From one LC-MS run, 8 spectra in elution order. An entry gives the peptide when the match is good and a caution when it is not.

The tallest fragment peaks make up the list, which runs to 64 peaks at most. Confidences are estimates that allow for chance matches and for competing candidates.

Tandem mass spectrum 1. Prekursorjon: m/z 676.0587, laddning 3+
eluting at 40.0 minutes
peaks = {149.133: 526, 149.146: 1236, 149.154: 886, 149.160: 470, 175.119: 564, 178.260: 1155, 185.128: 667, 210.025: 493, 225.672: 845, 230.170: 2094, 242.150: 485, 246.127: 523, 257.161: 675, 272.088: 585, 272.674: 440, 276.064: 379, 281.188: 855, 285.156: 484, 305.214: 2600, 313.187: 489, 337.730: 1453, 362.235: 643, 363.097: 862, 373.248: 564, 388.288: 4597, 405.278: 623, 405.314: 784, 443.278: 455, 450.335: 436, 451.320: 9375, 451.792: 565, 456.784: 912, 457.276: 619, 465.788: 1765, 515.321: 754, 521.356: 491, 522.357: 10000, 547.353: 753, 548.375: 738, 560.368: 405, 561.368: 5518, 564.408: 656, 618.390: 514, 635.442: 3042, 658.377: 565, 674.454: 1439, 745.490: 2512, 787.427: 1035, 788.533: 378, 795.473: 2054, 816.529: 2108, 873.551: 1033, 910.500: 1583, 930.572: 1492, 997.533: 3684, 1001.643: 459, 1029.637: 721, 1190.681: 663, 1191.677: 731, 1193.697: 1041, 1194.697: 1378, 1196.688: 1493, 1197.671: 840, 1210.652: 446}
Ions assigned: 522.357 is y2 | 451.320 is y1 | 561.368 is b2 | 997.533 is y6 | 635.442 is y3 | 305.214 is intact tag | 745.490 is b4 | 816.529 is b5 | 795.473 is y4 | 465.788 is b7++ | 910.500 is y5 | 930.572 is b7 | 337.730 is b3++ | 674.454 is b3 | 873.551 is b6 | 456.784 is b7-H2O++ | 363.097 is internal SDC[+57.0215] | 281.188 is b2++ | 405.314 is a1 | 515.321 is b8++ | 1029.637 is b8 | 185.128 is internal LA | 457.276 is b7-NH3++ | 373.248 is b4++ | 313.187 is internal QLA | 242.150 is internal QL | 285.156 is internal AGGV | 1001.643 is a8 | 1210.652 is y9 | 272.674 is b2-NH3++ | 276.064 is internal DC[+57.0215] | 788.533 is a5
Candidate sequences:
1. K[+304.2071]QLAAGGVSDC[+57.0215]LAK[+304.2071]	0.99
Molecular formula: C75[13C]14H154N20[15N]4O26S
Calculated mass: 2025.1538 Da
Precursor error: +0.2 ppm

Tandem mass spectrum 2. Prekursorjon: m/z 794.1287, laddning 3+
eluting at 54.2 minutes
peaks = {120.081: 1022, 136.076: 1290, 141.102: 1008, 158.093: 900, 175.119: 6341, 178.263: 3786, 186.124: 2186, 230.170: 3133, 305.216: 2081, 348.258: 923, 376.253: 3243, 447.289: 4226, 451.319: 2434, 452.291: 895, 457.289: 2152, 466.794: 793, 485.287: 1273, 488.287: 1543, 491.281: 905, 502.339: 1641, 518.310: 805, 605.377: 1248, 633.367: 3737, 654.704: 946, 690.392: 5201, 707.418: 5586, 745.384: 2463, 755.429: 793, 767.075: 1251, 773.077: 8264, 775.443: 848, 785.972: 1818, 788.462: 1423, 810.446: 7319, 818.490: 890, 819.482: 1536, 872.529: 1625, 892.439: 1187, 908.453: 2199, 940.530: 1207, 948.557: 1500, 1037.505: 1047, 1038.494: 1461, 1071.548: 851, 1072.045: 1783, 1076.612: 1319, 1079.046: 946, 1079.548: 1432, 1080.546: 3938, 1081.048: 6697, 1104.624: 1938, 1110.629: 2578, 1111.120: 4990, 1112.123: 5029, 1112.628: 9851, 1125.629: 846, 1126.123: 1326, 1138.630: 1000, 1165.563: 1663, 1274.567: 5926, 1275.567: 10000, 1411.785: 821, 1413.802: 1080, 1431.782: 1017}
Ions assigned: 810.446 is b8 | 175.119 is y1 | 457.289 is a5 | 305.216 is intact tag | 785.972 is y11++ | 502.339 is y4 | 872.529 is y8 | 948.557 is y14++ | 788.462 is precursor-NH3+++ | 485.287 is b5 | 1138.630 is y10 | 158.093 is y1-NH3
Candidate sequences:
1. SALGRPLDK[+304.2071]HEGALETLLR	0.85
Molecular formula: C98[13C]7H179N29[15N]2O31
Calculated mass: 2379.3559 Da
Precursor error: +3.5 ppm

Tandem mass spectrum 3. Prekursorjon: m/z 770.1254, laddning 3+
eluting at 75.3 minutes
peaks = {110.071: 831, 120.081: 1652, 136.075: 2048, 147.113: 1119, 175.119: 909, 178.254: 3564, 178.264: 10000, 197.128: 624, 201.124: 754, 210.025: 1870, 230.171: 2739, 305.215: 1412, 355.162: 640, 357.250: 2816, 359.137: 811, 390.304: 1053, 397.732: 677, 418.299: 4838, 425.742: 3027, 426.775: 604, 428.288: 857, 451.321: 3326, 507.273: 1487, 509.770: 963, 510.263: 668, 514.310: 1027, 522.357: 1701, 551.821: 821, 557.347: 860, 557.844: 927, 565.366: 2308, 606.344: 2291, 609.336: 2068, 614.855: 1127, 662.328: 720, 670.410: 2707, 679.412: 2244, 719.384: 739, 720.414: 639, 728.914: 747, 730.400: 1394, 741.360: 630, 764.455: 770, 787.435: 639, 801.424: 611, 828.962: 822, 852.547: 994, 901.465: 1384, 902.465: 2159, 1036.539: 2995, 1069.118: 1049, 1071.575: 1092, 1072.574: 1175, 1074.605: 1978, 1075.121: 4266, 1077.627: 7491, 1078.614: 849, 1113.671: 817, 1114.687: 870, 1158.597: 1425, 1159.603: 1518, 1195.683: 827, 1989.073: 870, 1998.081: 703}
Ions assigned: 451.321 is y1 | 606.344 is y8-NH3++ | 522.357 is y2 | 305.215 is intact tag | 730.400 is b7++ | 614.855 is y8++ | 852.547 is b2 | 557.844 is y7++ isotope | 557.347 is y7++ | 1195.683 is b5 | 764.455 is precursor-NH3+++ | 728.914 is y10++ | 426.775 is b2++
Candidate sequences:
1. [+304.2071]-K[+304.2071]DIDDLELTLAK[+304.2071] with a sodium ion in place of a proton (+21.982 Da); the site is not settled	0.90

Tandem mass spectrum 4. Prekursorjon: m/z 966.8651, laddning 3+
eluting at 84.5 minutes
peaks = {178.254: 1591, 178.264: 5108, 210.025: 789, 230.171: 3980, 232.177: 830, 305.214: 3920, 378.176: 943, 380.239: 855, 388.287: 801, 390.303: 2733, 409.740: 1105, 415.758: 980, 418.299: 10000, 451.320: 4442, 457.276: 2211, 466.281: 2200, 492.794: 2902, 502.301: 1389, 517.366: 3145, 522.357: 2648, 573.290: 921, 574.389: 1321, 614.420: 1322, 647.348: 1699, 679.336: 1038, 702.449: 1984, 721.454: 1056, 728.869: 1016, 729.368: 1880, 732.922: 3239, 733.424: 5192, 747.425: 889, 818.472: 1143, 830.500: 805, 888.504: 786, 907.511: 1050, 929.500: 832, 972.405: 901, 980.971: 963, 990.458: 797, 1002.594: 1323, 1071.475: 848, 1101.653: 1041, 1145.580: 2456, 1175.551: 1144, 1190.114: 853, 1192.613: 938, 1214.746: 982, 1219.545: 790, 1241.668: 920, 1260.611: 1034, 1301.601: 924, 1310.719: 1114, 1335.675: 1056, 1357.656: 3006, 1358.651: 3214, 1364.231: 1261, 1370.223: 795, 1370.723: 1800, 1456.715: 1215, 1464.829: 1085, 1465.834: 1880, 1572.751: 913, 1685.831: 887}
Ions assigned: nothing assigned
Candidate sequences: unassigned

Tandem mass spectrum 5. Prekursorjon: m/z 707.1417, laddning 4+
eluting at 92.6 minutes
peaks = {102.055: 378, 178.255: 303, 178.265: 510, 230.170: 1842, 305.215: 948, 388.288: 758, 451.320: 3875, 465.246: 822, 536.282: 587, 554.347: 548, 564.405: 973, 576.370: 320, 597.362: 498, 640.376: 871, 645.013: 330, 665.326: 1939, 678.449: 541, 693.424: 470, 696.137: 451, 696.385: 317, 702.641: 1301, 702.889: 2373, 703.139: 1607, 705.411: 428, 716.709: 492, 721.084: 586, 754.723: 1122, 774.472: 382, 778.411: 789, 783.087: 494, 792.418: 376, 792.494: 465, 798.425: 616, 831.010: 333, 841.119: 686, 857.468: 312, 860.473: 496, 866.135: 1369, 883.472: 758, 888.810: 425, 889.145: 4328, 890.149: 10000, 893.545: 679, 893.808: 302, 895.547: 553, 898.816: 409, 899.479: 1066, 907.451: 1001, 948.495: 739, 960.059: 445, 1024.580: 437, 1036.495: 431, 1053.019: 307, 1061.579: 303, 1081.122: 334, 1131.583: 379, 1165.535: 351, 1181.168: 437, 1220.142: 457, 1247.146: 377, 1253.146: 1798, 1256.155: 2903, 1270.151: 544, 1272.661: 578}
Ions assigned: nothing assigned
Candidate sequences: none found

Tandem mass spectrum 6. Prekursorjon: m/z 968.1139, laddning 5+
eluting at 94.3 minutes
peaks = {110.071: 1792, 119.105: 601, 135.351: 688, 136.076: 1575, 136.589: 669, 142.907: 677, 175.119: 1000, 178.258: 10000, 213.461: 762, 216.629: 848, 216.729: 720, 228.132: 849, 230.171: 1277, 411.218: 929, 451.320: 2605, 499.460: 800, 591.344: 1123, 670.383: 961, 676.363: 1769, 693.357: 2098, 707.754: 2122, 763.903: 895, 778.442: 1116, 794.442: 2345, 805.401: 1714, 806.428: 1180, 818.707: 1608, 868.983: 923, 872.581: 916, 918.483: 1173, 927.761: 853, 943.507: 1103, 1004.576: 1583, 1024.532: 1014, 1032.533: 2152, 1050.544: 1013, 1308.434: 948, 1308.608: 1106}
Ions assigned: 794.442 is b8++ | 1032.533 is y9 | 707.754 is b13+++ | 693.357 is b3 | 110.071 is imm H | 676.363 is y6 | 805.401 is y7 | 1004.576 is b12++ | 806.428 is b4 | 918.483 is y8 | 778.442 is a4 | 1308.608 is y20++ | 943.507 is b5 | 175.119 is y1 | 228.132 is internal VAG
Candidate sequences:
1. [+304.2071]-QMELHPDK[+304.2071]PPILLVAGK[+304.2071]DDMEMC[+57.0215]ELNLEETGLTR isolated at M+1	0.90
Molecular formula: C191[13C]21H351N47[15N]6O65S4
Calculated mass: 4834.5199 Da

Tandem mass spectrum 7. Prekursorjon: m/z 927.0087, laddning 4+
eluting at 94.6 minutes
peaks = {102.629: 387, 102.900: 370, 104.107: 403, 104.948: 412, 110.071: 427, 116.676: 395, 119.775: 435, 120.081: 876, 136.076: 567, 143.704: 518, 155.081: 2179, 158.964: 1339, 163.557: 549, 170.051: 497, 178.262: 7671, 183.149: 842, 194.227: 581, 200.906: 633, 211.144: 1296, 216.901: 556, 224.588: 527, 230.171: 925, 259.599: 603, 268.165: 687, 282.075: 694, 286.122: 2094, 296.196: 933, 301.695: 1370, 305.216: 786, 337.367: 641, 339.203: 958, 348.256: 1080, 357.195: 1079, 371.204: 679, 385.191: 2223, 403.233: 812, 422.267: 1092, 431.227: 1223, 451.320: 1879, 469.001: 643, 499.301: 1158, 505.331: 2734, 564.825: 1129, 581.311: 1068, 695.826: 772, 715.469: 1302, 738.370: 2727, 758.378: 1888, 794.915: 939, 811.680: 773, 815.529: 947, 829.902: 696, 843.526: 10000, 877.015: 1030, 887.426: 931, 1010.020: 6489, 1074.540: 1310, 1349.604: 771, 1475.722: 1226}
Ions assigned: 843.526 is b5 | 1010.020 is y15++ | 505.331 is b2 | 738.370 is y10++ | 451.320 is y1 | 1074.540 is y16++ | 715.469 is b4 | 1475.722 is y10 | 431.227 is internal PGIY | 339.203 is internal PLQ | 815.529 is a5 | 794.915 is y11++ | 305.216 is intact tag | 268.165 is internal PGI | 136.076 is imm Y
Candidate sequences:
1. [+304.2071]-SLPLQPGM[+15.9949]VITVEPGIYIPEDDRDAPEK[+304.2071] isolated at M+1	0.70
2. [+304.2071]-SLPLQP[+15.9949]GMVITVEPGIYIPEDDRDAPEK[+304.2071] isolated at M+1	0.15

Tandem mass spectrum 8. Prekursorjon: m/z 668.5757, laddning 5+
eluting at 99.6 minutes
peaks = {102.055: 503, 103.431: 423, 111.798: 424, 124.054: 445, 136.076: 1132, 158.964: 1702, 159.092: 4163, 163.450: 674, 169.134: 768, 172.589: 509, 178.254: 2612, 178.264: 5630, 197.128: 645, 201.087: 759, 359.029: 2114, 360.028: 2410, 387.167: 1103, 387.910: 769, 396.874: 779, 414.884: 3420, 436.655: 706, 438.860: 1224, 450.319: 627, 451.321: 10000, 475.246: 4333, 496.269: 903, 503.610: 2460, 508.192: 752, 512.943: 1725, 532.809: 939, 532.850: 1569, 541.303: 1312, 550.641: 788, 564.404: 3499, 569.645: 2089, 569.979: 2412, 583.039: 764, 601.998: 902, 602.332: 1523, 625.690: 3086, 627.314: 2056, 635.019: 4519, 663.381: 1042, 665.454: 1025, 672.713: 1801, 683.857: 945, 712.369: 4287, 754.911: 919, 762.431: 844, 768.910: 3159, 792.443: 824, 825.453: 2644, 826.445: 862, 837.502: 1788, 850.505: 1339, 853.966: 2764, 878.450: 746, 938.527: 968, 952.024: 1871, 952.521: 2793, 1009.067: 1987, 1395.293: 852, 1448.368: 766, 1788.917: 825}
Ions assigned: 451.321 is y1 | 635.019 is b15+++ | 475.246 is b10+++ | 712.369 is b10++ | 159.092 is imm W | 564.404 is y2 | 768.910 is b11++ | 952.521 is b15++ isotope | 853.966 is b13++ | 825.453 is b12++ | 569.979 is b13+++ isotope | 569.645 is b13+++ | 627.314 is b8++ | 952.024 is b15++ | 672.713 is b16+++ | 837.502 is y5 | 512.943 is b11+++ | 602.332 is b14+++ isotope | 387.167 is internal WAE | 665.454 is y3 | 683.857 is b9++ | 601.998 is b14+++ | 550.641 is b12+++ | 169.134 is internal PV-CO | 201.087 is internal AE | 197.128 is internal PV | 102.055 is imm E
Candidate sequences:
1. [+304.2071]-QRGPDEEHLGILGPVIWAEVGDTIK[+304.2071] isolated at M+1	0.99
Molecular formula: C138[13C]14H243N35[15N]4O44
Calculated mass: 3336.8327 Da

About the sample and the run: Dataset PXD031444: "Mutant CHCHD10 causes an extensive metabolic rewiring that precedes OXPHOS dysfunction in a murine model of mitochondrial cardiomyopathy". Origin (species): Mus musculus. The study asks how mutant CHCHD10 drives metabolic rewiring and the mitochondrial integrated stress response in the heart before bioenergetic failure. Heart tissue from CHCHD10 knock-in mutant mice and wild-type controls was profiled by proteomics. Conditions of this sample: material: heart. The peptides result from digestion with trypsin. Setup: Orbitrap Fusion Lumos, HCD.